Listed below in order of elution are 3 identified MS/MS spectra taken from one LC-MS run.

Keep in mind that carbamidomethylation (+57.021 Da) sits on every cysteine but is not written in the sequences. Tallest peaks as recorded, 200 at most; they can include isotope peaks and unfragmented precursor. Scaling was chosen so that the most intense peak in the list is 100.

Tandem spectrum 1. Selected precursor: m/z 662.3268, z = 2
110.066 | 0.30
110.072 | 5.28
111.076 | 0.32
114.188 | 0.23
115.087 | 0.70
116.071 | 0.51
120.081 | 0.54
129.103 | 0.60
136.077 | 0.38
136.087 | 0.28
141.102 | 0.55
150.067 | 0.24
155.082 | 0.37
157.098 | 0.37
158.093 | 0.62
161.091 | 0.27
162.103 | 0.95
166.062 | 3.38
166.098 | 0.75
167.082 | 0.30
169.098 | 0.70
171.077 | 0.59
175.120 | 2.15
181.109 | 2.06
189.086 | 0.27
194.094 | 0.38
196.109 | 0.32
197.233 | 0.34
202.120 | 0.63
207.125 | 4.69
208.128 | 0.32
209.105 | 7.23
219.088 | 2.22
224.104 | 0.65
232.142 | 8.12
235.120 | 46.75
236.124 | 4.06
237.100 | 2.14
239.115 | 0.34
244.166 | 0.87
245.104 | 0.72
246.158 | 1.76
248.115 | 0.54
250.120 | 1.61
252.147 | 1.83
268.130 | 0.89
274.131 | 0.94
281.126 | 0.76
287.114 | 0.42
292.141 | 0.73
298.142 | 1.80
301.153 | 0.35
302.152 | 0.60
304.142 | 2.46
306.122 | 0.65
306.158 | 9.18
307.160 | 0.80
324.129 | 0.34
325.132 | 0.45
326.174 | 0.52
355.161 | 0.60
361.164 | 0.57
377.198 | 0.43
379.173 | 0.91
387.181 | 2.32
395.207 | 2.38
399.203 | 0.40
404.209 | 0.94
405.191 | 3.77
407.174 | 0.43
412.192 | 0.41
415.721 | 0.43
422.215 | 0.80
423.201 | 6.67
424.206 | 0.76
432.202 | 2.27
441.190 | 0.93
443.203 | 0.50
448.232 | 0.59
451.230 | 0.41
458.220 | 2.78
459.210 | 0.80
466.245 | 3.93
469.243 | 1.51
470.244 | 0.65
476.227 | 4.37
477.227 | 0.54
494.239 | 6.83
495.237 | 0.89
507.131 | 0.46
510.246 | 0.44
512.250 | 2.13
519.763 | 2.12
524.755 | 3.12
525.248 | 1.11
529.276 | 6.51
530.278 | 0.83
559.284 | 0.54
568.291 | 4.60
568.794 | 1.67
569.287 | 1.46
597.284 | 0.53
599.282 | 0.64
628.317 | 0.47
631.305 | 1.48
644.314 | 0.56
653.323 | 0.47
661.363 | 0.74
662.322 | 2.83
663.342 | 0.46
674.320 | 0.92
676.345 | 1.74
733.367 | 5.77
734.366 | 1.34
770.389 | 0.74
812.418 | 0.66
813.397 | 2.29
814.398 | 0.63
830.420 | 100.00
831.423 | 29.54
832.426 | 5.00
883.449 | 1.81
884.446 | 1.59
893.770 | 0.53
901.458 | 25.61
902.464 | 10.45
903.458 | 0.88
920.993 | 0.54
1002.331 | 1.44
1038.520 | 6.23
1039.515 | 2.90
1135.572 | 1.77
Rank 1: TSPHAPGFPAEGR, near certain, 99%
Peak identities: 110.07: H immonium, 111.08: H immonium iso1, 120.08: F immonium, 141.10: AP-28 internal, 155.08: PG internal, 158.09: y1-17, 161.09: a2, 169.10: AP internal, 171.08: b2-18, 175.12: y1, 181.11: HA-28 internal, 189.09: b2, 207.13: PH-28 internal, 208.13: PH-28 internal iso1, 209.11: HA internal, 232.14: y2, 235.12: PH internal, 236.12: PH internal iso1, 268.13: b3-18, 298.14: PAE internal, 302.15: PGF internal, 306.16: PHA internal, 307.16: PHA internal iso1, 355.16: PAEG internal, 395.21: a4, 399.20: PGFP internal, 405.19: b4-18, 423.20: b4, 424.21: b4 iso1, 451.23: y9^2+, 466.25: a5, 470.24: PGFPA internal, 476.23: b5-18, 477.23: b5-18 iso1, 494.24: b5, 495.24: b5 iso1, 512.25: y5-17, 519.76: y10^2+, 529.28: y5, 530.28: y5 iso1, 559.28: y11-18^2+, 568.29: y11^2+, 568.79: y11^2+ iso1, 599.28: PGFPAE internal, 653.32: prec-18^2+, 676.35: y6, 733.37: y7, 734.37: y7 iso1, 813.40: y8-17, 814.40: y8-17 iso1, 830.42: y8, 831.42: y8 iso1, 832.43: y8 iso2, 883.45: y9-18, 884.45: y9-18 iso1, 901.46: y9, 902.46: y9 iso1, 1038.52: y10, 1039.52: y10 iso1, 1135.57: y11

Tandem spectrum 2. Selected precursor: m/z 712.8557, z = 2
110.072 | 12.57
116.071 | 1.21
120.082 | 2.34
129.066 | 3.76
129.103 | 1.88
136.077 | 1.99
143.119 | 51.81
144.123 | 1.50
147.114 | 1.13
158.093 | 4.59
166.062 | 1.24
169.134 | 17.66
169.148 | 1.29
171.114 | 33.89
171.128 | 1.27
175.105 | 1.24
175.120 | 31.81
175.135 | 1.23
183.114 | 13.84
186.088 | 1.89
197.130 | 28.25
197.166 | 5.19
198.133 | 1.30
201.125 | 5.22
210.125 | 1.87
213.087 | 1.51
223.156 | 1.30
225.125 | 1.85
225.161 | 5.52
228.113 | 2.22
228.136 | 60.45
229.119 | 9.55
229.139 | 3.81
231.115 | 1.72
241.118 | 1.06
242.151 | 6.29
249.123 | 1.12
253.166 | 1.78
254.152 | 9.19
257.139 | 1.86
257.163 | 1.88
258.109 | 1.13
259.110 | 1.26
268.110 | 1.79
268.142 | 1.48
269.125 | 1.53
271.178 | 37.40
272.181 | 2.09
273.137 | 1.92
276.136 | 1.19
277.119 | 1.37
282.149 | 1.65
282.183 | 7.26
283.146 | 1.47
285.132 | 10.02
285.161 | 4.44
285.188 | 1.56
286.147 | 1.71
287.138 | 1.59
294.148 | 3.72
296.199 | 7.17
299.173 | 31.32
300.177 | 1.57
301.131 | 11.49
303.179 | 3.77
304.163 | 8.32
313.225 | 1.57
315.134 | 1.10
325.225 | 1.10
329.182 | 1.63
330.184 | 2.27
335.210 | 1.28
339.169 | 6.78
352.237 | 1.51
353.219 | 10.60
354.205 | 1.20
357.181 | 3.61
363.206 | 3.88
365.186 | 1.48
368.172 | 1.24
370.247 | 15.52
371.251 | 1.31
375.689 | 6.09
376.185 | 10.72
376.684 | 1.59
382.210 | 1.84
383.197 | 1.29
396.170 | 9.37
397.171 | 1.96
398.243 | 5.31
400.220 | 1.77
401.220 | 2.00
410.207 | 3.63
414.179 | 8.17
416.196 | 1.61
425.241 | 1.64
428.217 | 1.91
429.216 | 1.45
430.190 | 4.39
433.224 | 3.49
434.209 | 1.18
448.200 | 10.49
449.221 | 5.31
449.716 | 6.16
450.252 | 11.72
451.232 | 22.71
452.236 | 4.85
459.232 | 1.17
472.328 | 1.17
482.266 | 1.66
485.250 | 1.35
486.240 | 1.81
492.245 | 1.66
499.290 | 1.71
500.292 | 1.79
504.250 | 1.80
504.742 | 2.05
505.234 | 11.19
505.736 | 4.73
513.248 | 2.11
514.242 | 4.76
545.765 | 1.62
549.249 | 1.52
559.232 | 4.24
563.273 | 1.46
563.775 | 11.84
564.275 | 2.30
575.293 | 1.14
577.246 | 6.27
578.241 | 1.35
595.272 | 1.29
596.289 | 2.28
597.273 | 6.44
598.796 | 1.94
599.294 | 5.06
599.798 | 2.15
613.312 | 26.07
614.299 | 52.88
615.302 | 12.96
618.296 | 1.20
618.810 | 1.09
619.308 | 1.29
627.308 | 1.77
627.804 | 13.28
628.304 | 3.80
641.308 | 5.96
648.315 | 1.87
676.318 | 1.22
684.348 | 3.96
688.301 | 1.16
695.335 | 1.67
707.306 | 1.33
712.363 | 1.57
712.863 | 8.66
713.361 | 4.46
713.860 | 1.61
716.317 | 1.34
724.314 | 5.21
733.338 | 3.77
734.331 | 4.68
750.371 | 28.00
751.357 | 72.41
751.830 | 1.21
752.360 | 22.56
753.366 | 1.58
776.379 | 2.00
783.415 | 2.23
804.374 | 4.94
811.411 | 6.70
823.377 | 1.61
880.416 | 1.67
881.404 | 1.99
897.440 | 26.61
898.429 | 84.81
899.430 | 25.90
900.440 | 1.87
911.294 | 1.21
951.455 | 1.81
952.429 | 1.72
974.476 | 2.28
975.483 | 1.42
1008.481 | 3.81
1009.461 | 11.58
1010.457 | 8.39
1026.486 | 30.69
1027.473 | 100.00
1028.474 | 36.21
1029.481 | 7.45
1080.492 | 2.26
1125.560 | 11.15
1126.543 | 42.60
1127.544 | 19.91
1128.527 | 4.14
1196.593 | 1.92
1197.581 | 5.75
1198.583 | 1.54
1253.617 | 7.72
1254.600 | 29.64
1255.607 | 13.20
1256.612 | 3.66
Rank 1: GLGAVEFHYFQ[+0.9840]R, near certain, 99%
Peak identities: 110.07: H immonium, 120.08: F immonium, 129.07: GA internal, 136.08: Y immonium, 143.12: a2, 144.12: a2 iso1, 158.09: y1-17, 171.11: b2, 175.12: y1, 201.13: VE-28 internal, 210.13: b3-18, 228.14: b3, 229.12: VE internal, 229.14: b3 iso1, 242.15: LGA internal, 249.12: EF-28 internal, 259.11: EF-18 internal, 271.18: a4, 272.18: a4 iso1, 273.14: HY-28 internal, 277.12: EF internal, 287.14: y2-17, 299.17: b4, 300.18: b4 iso1, 301.13: HY internal, 304.16: y2, 357.18: GAVE internal, 370.25: a5, 371.25: a5 iso1, 396.17: EFH-18 internal, 397.17: EFH-18 internal iso1, 398.24: b5, 414.18: EFH internal, 433.22: y3-18, 434.21: y3-17, 448.20: FHY internal, 449.72: y6^2+, 451.23: y3, 452.24: y3 iso1, 505.23: y7-18^2+, 505.74: y7-18^2+ iso1, 513.25: VEFH internal, 514.24: y7^2+, 563.78: y8^2+, 564.28: y8^2+ iso1, 577.25: EFHY internal, 595.27: FHYF internal, 596.29: y4-18, 597.27: y4-17, 599.29: y9^2+, 599.80: y9^2+ iso1, 614.30: y4, 615.30: y4 iso1, 627.80: y10^2+, 628.30: y10^2+ iso1, 684.35: y11^2+, 734.33: y5-17, 751.36: y5, 752.36: y5 iso1, 753.37: y5 iso2, 811.41: b8, 881.40: y6-17, 898.43: y6, 899.43: y6 iso1, 900.44: y6 iso2, 974.48: b9, 975.48: b9 iso1, 1009.46: y7-18, 1010.46: y7-18 iso1, 1027.47: y7, 1028.47: y7 iso1, 1029.48: y7 iso2, 1126.54: y8, 1127.54: y8 iso1, 1197.58: y9, 1198.58: y9 iso1, 1254.60: y10, 1255.61: y10 iso1, 1256.61: y10 iso2

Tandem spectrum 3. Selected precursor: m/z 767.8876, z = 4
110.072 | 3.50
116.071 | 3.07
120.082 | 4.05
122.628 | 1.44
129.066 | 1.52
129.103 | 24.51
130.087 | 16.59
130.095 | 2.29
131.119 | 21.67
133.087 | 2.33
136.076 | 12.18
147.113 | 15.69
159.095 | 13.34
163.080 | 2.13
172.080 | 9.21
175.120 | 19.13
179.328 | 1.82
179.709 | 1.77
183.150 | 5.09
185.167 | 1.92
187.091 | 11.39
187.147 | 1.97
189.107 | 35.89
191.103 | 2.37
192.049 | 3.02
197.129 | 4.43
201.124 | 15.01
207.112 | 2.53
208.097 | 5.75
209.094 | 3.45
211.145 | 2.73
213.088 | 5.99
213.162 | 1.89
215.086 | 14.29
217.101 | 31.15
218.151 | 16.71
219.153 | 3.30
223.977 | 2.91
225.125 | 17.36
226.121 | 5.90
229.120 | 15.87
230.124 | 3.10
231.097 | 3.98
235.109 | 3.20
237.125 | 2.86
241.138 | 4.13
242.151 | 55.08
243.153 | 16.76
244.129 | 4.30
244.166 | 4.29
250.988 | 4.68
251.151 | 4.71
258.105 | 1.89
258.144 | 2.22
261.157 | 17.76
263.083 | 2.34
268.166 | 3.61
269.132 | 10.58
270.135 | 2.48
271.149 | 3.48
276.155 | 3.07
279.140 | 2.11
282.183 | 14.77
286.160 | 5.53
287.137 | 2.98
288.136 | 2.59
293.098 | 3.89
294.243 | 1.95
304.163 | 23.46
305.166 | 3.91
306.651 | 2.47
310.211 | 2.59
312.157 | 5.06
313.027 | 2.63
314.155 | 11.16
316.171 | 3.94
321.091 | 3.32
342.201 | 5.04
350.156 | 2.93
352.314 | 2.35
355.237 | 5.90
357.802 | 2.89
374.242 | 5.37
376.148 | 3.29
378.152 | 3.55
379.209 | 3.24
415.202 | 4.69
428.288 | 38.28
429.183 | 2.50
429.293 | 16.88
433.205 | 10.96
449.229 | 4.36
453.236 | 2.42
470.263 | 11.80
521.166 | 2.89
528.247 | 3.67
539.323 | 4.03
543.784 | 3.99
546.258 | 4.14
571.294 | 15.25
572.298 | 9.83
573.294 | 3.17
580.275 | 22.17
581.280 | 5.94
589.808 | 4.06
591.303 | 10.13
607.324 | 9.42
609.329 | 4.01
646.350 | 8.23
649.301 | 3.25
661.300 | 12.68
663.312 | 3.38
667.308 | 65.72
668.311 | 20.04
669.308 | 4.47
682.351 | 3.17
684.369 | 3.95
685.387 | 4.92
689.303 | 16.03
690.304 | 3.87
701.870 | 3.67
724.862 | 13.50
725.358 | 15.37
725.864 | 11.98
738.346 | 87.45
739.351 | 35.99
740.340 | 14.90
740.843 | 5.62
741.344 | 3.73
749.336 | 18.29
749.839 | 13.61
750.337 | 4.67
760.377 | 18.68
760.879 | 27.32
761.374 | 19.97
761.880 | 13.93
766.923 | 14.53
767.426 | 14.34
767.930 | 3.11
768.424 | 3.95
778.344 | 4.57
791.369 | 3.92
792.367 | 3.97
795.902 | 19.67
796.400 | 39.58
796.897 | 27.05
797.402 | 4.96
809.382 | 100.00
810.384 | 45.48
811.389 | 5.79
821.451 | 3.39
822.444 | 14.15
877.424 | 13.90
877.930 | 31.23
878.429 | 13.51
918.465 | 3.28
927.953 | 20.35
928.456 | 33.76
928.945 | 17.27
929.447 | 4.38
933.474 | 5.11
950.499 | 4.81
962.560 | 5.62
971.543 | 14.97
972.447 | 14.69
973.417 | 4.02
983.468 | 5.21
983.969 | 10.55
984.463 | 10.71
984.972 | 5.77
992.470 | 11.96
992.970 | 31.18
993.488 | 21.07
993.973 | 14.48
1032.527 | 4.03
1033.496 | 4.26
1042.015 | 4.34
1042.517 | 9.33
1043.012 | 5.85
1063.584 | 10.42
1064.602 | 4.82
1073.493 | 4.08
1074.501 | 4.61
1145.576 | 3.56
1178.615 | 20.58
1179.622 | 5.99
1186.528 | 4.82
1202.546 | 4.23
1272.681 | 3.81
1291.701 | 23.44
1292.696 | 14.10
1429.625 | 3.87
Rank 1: [+43.0058]-TDLALRCLVETYAASFEERNEEPLAK, very likely, 90%
Peak identities: 120.08: F immonium, 129.10: y1-18, 130.09: y1-17, 136.08: Y immonium, 147.11: y1, 201.12: y2-17, 218.15: y2, 219.15: y2 iso1, 428.29: y4, 429.29: y4 iso1, 539.32: y5-18, 724.86: y12^2+, 725.36: y12^2+ iso1, 725.86: y12^2+ iso2, 760.38: y13^2+, 760.88: y13^2+ iso1, 761.37: y13^2+ iso2, 761.88: y13^2+ iso3, 795.90: y14^2+, 877.42: y15^2+, 927.95: b16^2+, 928.46: b16^2+ iso1, 983.47: b17-18^2+, 983.97: b17-17^2+, 984.46: b17-17^2+ iso1, 984.97: b17-17^2+ iso2, 992.47: b17^2+, 1033.50: y18-17^2+, 1042.02: y18^2+, 1042.52: y18^2+ iso1, 1043.01: y18^2+ iso2

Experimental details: The sample material stems from Homo sapiens. These are HCD spectra.